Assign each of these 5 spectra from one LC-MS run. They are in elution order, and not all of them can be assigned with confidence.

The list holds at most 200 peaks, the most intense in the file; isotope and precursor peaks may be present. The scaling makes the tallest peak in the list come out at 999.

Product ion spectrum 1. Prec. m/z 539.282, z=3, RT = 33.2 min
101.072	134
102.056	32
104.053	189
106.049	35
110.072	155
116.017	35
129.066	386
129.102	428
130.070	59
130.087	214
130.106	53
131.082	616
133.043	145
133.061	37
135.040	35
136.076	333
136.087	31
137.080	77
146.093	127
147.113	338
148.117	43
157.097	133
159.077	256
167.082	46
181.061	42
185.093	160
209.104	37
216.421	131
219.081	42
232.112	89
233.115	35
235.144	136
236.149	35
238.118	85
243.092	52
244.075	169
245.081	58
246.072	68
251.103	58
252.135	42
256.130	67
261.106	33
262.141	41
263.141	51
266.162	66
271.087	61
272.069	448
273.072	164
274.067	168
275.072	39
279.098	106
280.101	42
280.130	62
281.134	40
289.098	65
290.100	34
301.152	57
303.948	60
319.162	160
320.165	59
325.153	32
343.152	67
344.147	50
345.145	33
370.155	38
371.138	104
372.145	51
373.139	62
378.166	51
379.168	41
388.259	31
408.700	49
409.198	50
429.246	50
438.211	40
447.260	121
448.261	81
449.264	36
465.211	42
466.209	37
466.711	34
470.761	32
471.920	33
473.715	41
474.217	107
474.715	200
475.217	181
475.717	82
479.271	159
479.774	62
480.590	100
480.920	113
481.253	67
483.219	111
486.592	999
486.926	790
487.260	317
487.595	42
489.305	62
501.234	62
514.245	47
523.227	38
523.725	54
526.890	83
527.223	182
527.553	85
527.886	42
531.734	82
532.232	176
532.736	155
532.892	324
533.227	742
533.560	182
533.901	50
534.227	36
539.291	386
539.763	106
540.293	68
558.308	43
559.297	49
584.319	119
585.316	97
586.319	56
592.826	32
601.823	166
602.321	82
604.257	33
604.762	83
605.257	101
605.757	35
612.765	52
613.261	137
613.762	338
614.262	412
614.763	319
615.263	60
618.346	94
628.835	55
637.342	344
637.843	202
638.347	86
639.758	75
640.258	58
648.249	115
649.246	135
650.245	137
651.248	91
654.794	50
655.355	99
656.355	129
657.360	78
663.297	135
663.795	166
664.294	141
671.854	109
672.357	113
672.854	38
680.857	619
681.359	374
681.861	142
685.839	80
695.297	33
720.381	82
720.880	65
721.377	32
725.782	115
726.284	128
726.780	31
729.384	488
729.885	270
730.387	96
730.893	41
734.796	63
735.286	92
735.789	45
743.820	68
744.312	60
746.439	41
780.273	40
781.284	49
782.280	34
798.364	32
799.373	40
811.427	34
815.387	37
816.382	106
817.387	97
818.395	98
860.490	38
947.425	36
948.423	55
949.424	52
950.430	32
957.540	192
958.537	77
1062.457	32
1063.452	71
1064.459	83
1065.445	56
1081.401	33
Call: SAPSASGTPNKETAGLK 99%
Formula: C67H114N20O26
Protein: Caldesmon 1 (Cald1, E9QA15)
Peptide ends: one end was not made by the enzyme
Order not fixed by the main ion series: S1-A2, G7-T8, A14-L16
Peaks accounted for: 147.113 (y1+); 388.259 (y4+); 489.305 (y5+); 618.346 (y6+); 746.439 (y7+); 860.490 (y8+); 957.540 (y9+); 479.271 (y9++); 558.308 (y11++); 601.823 (y12++); 637.342 (y13++); 680.857 (y14++); 729.384 (y15++); 486.592 (y15+++); 159.077 (b2+); 256.130 (b3+); 501.234 (b6+); 129.102 (y1-H2O+); 130.087 (y1-NH3+); 470.761 (y9-NH3++); 671.854 (y14-H2O++); 720.381 (y15-H2O++); 238.118 (b3-H2O+); 325.153 (b4-H2O+); 483.219 (b6-H2O+); 131.082 (a2+); 102.056 (imm E); 130.106 (y1-H2O+ M+1); 148.117 (y1+ M+1); 479.774 (y9++ M+1); 486.926 (y15+++ M+1); 487.260 (y15+++ M+2); 487.595 (y15+++ M+3); 602.321 (y12++ M+1); 637.843 (y13++ M+1); 638.347 (y13++ M+2); 672.357 (y14-H2O++ M+1); 672.854 (y14-H2O++ M+2); 681.359 (y14++ M+1); 681.861 (y14++ M+2); 720.880 (y15-H2O++ M+1); 721.377 (y15-H2O++ M+2); 729.885 (y15++ M+1); 730.387 (y15++ M+2); 730.893 (y15++ M+3); 958.537 (y9+ M+1)

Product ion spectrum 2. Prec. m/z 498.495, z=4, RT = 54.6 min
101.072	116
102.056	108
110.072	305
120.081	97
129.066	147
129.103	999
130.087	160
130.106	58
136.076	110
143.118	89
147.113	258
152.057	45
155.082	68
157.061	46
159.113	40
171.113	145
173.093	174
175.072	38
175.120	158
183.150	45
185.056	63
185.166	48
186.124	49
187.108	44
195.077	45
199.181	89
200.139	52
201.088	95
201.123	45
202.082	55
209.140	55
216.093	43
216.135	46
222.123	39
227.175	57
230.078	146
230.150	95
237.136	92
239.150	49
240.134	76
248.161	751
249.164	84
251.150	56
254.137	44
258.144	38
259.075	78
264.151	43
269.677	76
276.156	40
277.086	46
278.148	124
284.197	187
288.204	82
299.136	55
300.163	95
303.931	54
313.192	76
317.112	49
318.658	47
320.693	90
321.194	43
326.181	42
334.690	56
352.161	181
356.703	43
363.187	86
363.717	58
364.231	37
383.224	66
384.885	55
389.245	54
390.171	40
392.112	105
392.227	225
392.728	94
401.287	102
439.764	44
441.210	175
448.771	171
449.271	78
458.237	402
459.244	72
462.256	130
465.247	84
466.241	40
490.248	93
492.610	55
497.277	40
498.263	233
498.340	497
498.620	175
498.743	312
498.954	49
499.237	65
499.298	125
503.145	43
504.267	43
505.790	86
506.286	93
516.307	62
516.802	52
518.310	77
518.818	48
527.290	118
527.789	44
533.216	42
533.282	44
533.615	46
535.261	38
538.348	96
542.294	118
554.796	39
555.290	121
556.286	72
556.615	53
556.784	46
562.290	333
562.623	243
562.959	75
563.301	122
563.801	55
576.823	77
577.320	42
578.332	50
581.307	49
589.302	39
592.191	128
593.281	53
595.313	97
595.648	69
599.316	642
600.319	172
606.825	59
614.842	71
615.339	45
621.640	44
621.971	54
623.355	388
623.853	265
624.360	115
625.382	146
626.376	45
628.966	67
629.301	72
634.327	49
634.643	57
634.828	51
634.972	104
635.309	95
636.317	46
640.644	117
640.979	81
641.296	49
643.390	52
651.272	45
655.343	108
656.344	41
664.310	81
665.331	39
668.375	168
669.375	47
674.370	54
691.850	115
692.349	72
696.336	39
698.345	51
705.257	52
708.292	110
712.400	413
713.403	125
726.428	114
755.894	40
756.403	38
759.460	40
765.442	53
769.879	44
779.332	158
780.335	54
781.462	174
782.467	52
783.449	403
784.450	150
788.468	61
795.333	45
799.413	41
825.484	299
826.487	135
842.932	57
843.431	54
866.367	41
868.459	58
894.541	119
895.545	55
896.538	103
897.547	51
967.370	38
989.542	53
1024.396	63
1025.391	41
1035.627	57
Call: AGSRYEDSNN(+0.98)LGTSHLLR 50%; or AGSRYEDSN(+0.98)NLGTSHLLR 45%
Protein: Cytochrome b-c1 complex subunit 2, mitochondrial (Uqcrc2, Q9DB77)
Peaks accounted for, taking the likeliest candidate: 175.120 (y1+); 288.204 (y2+); 401.287 (y3+); 538.348 (y4+); 269.677 (y4++); 625.382 (y5+); 313.192 (y5++); 726.428 (y6+); 363.717 (y6++); 783.449 (y7+); 392.227 (y7++); 896.538 (y8+); 448.771 (y8++); 506.286 (y9++); 563.301 (y10++); 606.825 (y11++); 621.640 (y16+++); 640.644 (y17+++); 129.066 (b2+); 535.261 (b5+); 664.310 (b6+); 779.332 (b7+); 390.171 (b7++); 866.367 (b8+); 765.442 (y7-H2O+); 383.224 (y7-H2O++); 439.764 (y8-H2O++); 554.796 (y10-NH3++); 101.072 (a2+); 636.317 (a6+); 317.112 (internal DSN); 102.056 (imm E); 110.072 (imm H); 136.076 (imm Y); 392.728 (y7++ M+1); 449.271 (y8++ M+1); 563.801 (y10++ M+1); 621.971 (y16+++ M+1); 640.979 (y17+++ M+1); 780.335 (b7+ M+1); 784.450 (y7+ M+1); 897.547 (y8+ M+1)

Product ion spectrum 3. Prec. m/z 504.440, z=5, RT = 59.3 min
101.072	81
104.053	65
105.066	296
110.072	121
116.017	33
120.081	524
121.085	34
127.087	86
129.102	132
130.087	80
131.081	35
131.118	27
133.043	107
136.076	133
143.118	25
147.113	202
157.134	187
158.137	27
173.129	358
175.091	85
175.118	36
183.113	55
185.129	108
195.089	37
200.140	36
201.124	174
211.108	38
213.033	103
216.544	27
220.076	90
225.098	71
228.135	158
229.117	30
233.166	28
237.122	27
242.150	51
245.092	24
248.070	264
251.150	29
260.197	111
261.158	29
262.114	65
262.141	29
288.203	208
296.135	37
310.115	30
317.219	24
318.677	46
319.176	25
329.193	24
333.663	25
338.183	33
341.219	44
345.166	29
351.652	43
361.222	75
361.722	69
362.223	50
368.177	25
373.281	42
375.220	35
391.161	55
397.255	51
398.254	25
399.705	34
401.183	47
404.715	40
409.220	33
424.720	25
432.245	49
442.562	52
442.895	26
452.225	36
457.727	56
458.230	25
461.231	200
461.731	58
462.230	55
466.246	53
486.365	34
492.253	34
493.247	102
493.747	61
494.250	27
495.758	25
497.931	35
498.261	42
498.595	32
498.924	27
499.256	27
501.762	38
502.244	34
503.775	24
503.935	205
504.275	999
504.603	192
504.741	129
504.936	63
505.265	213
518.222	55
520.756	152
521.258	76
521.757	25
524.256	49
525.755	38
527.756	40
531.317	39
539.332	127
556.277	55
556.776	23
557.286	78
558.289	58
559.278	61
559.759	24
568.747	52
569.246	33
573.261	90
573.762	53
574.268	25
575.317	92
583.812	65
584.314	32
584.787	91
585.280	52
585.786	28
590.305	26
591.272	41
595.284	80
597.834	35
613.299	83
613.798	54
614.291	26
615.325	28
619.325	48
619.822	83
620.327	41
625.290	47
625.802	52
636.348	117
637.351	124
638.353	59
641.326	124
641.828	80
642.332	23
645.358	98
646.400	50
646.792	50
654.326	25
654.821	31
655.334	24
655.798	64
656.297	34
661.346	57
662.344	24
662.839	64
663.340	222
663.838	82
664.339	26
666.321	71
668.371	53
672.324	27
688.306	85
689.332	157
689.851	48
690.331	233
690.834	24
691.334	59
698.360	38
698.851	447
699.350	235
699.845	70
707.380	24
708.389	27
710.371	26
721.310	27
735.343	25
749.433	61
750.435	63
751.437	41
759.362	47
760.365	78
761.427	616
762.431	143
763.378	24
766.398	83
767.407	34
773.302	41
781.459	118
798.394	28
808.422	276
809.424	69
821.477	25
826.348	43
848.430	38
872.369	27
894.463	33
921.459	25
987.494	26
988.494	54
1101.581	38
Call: GHDPSAHVLAC(+57.02)FGGAGGQHAC(+57.02)AIAR selected as M+1 90%
Formula: C105H161N37O32S2
Protein: 5-oxoprolinase (Oplah, Q8K010)
Order not fixed by the main ion series: G1-H2, P4-H7, G17-Q18, C21-A24
Peaks accounted for: 175.118 (y1+); 590.305 (y5+); 661.346 (y6+); 399.705 (y7++); 492.253 (y9++); 520.756 (y10++); 556.277 (y11++); 584.787 (y12++); 613.299 (y13++); 195.089 (b2+); 310.115 (b3+); 351.652 (b7++); 401.183 (b8++); 457.727 (b9++); 493.247 (b10++); 573.261 (b11++); 646.792 (b12++); 101.072 (imm Q); 110.072 (imm H); 120.081 (imm F); 133.043 (imm C(cam)); 121.085 (imm F M+1); 458.230 (b9++ M+1); 493.747 (b10++ M+1); 494.250 (b10++ M+2); 521.258 (y10++ M+1); 521.757 (y10++ M+2); 556.776 (y11++ M+1); 573.762 (b11++ M+1); 574.268 (b11++ M+2); 613.798 (y13++ M+1); 662.344 (y6+ M+1)

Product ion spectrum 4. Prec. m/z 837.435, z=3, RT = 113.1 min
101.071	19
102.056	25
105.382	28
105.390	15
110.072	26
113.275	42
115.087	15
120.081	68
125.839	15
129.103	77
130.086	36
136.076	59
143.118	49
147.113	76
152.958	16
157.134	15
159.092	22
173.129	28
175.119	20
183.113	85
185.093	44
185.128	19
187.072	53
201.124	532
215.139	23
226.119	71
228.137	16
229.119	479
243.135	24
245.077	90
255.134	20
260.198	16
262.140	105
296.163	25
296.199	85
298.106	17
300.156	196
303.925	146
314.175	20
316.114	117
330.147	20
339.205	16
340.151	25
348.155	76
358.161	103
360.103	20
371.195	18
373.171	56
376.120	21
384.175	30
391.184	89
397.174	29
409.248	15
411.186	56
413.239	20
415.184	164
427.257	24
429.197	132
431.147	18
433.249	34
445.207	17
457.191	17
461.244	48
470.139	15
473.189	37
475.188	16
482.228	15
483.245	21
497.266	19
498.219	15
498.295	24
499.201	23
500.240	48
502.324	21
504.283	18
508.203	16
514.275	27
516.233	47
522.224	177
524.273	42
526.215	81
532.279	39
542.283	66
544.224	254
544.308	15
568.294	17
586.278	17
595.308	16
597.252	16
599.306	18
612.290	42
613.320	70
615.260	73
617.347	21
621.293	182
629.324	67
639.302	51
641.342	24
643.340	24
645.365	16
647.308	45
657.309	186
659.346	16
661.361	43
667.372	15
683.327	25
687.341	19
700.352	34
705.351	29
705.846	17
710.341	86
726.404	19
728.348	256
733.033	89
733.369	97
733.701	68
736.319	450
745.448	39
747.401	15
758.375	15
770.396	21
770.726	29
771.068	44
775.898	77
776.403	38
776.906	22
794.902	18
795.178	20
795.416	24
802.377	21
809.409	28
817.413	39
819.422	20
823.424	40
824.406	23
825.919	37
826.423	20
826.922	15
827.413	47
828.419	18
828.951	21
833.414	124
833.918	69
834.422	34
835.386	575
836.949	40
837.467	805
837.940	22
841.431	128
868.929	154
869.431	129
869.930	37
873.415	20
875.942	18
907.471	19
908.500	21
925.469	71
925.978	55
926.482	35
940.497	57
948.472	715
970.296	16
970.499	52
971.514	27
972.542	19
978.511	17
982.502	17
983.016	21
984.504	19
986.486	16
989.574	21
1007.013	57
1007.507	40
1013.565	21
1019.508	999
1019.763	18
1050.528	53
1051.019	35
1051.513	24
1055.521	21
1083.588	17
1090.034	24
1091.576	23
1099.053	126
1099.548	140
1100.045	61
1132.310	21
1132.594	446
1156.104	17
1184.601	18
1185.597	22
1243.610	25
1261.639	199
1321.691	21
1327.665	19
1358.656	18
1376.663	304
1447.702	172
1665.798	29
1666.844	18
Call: VTLPSYLAN(+0.98)GGDGFQMIKDELLK 90%
Formula: C113H180N26O36S
Protein: 5'-nucleotidase (Nt5e, Q61503)
Order not fixed by the main ion series: V1-T2, G11-Q15, M16-I17, E20-L21
Peaks accounted for: 147.113 (y1+); 260.198 (y2+); 502.324 (y4+); 617.347 (y5+); 745.448 (y6+); 989.574 (y8+); 747.401 (y13++); 775.898 (y14++); 1665.798 (y15+); 833.414 (y15++); 868.929 (y16++); 925.469 (y17++); 1007.013 (y18++); 1050.528 (y19++); 1099.053 (y20++); 733.033 (y20+++); 770.726 (y21+++); 201.124 (b2+); 498.295 (b5+); 661.361 (b6+); 129.103 (y1-H2O+); 130.086 (y1-NH3+); 972.542 (y8-NH3+); 824.406 (y15-H2O++); 1090.034 (y20-H2O++); 183.113 (b2-H2O+); 296.199 (b3-H2O+); 643.340 (b6-H2O+); 1376.663 (b14-NH3+); 173.129 (a2+); 101.071 (imm Q); 102.056 (imm E); 120.081 (imm F); 136.076 (imm Y); 733.369 (y20+++ M+1); 733.701 (y20+++ M+2); 776.403 (y14++ M+1); 776.906 (y14++ M+2); 833.918 (y15++ M+1); 834.422 (y15++ M+2); 869.431 (y16++ M+1); 869.930 (y16++ M+2); 925.978 (y17++ M+1); 926.482 (y17++ M+2); 1007.507 (y18++ M+1); 1099.548 (y20++ M+1); 1100.045 (y20++ M+2)

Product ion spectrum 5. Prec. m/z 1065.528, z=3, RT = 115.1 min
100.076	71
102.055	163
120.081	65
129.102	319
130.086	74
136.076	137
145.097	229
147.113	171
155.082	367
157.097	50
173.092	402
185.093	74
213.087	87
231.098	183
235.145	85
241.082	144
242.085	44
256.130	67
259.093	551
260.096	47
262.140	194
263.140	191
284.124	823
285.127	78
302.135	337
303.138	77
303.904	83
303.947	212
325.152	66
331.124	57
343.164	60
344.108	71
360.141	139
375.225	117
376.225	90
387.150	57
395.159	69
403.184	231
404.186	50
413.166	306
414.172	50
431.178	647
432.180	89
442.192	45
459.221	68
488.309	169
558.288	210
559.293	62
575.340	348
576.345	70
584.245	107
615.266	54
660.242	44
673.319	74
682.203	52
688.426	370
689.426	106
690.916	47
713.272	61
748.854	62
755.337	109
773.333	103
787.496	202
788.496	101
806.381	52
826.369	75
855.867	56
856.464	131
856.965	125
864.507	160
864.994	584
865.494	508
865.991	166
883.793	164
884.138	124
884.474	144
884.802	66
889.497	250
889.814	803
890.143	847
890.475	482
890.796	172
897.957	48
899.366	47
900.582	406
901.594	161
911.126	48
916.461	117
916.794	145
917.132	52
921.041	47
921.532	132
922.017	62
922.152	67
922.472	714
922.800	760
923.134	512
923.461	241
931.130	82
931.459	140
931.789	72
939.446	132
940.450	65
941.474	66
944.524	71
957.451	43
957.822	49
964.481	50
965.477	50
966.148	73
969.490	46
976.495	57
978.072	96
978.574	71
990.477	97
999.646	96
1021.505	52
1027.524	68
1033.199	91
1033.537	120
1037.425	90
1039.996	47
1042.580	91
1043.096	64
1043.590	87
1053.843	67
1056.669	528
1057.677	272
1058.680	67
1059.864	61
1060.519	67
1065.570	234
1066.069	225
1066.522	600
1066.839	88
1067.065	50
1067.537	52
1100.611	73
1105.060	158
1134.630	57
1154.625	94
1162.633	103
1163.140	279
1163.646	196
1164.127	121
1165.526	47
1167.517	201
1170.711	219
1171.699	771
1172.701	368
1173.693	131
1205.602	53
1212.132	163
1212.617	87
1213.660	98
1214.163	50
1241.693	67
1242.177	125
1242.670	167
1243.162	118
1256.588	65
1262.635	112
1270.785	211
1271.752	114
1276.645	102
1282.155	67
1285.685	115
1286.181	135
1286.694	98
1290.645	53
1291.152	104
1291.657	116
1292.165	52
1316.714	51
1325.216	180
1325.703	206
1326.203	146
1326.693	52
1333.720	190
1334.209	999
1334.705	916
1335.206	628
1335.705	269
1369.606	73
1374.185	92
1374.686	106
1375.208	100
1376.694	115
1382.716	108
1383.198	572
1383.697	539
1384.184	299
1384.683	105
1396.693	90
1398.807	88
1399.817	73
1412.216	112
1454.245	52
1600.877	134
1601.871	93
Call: ATEEPSGTGS(+79.97)DELIKSDQVNGVLVLSLLDK 80%; or ATEEPSGTGSDELIKS(+79.97)DQVNGVLVLSLLDK 10%
Protein: Caveolae-associated protein 1 (Cavin1, O54724)
Peaks accounted for, taking the likeliest candidate: 147.113 (y1+); 262.140 (y2+); 375.225 (y3+); 488.309 (y4+); 575.340 (y5+); 688.426 (y6+); 787.496 (y7+); 900.582 (y8+); 999.646 (y9+); 1056.669 (y10+); 1170.711 (y11+); 864.507 (y16++); 921.041 (y17++); 1382.716 (y26++); 173.092 (b2+); 302.135 (b3+); 431.178 (b4+); 615.266 (b6+); 773.333 (b8+); 129.102 (y1-H2O+); 130.086 (y1-NH3+); 690.916 (y13-NH3++); 1162.633 (y22-H3PO4++); 1282.155 (y24-NH3++); 1333.720 (y26-H3PO4++); 1374.185 (y26-NH3++); 155.082 (b2-H2O+); 284.124 (b3-H2O+); 413.166 (b4-H2O+); 1369.606 (b14-H3PO4+); 145.097 (a2+); 403.184 (a4+); 1059.864 (parent-NH3+++); 331.124 (internal SDQ); 343.164 (internal DQV); 360.141 (internal TEE); 459.221 (internal KSDQ); 102.055 (imm E); 285.127 (b3-H2O+ M+1); 303.138 (b3+ M+1); 404.186 (a4+ M+1); 414.172 (b4-H2O+ M+1); 432.180 (b4+ M+1); 576.345 (y5+ M+1); 689.426 (y6+ M+1); 788.496 (y7+ M+1); 901.594 (y8+ M+1); 1057.677 (y10+ M+1); 1058.680 (y10+ M+2); 1163.140 (y22-H3PO4++ M+1); 1163.646 (y22-H3PO4++ M+2); 1374.686 (y26-NH3++ M+1)

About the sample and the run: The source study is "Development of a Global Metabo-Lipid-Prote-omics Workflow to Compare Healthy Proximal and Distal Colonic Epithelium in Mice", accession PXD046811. Sample organism: Mus musculus. Conditions of this sample: genotype: wild type; health: healthy. Proteolysis was carried out with trypsin. Instrument: Q Exactive HF-X, HCD.